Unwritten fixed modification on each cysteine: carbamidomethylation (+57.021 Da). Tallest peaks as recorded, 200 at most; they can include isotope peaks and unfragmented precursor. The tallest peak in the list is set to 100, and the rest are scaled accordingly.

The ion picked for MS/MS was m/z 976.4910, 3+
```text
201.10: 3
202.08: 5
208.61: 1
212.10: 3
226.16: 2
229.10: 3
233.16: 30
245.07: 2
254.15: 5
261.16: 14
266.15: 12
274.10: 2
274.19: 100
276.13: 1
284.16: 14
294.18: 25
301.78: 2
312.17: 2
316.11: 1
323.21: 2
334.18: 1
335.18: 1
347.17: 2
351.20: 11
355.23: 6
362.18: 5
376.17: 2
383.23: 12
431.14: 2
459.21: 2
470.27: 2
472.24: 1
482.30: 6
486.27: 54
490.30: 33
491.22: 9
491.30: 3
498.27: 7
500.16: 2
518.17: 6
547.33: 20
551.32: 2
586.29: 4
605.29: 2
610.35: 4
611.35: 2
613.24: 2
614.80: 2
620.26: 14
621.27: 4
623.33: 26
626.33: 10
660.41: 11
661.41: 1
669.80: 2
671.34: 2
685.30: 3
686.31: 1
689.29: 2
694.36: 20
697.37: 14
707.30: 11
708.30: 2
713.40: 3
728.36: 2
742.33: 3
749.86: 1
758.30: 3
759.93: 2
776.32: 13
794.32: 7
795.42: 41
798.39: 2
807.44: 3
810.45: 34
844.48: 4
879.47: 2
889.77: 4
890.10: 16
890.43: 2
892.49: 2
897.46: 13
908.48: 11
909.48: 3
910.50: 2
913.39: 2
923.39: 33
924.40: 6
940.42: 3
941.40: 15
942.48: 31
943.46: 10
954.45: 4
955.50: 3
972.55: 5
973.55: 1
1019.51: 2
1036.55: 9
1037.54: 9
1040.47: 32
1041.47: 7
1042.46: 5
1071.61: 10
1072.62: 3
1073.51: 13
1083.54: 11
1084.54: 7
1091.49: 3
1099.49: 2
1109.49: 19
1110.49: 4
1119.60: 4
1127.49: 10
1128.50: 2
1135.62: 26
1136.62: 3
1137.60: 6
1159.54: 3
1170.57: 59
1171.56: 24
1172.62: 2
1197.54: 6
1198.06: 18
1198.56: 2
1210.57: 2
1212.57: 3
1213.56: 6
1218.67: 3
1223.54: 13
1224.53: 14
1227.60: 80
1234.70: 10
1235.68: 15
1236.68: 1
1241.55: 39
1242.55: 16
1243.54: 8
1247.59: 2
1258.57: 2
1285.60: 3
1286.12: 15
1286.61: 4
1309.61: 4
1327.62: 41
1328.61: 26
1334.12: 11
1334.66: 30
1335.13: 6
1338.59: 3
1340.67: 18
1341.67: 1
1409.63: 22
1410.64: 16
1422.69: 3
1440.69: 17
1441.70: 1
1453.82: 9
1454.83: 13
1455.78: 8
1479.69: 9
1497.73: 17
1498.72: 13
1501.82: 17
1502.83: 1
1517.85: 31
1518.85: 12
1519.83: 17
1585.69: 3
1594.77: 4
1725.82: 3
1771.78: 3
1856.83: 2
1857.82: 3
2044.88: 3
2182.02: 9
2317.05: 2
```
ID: IFPPGVFQALSGEEDLGPMFTAHPDVR
Assignment confidence: very likely, 90%
Elemental formula: C134H199N33O39S; Calculated mass: 2926.4324 Da; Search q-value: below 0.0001; From protein: aldehyde dehydrogenase (NAD(+)) (SMACR_07270, A0A8S8ZUA3); Taxon: Sordaria macrospora; Observed mass: 2926.451 Da; Residues the ladder does not order: I1-F2, P4-V6, F7-L10, S11-E14, P24-D25, V26-R27
Marked peaks:
274.19,y_2
486.27,y_4
623.33,y_5
312.17,y_5(2+)
694.36,y_6
795.42,y_7
942.48,y_8
1073.51,y_9
1170.57,y_10
1227.60,y_11
1340.67,y_12
728.36,y_13(2+)
1857.82,y_17
2317.05,y_21
1285.60,y_24(2+)
1334.12,y_25(2+)
889.77,y_25(3+)
261.16,b_2
1327.62,b_25(2+)
1210.57,y_11-NH3
605.29,y_11-H2O(2+)
1212.57,b_23-H2O(2+)
233.16,a_2
254.15,internal PGV
274.10,internal SGE
316.11,internal GEE
347.17,internal FQA
351.20,internal PPGV
376.17,internal PMF
431.14,internal GEED
498.27,internal PPGVF
626.33,internal PPGVFQ
1341.67,y_12+i

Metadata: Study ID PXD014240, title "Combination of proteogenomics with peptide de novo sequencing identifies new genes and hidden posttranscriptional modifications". The sample is from Sordaria macrospora. Recorded for this sample: strain: R19027 (wild type); genotype: wild type; genome: PRJNA391581; material: mycelium; time: 7 days; medium: BMM liquid medium; method: trypsin digestion, pH 8. The digest was prepared with trypsin.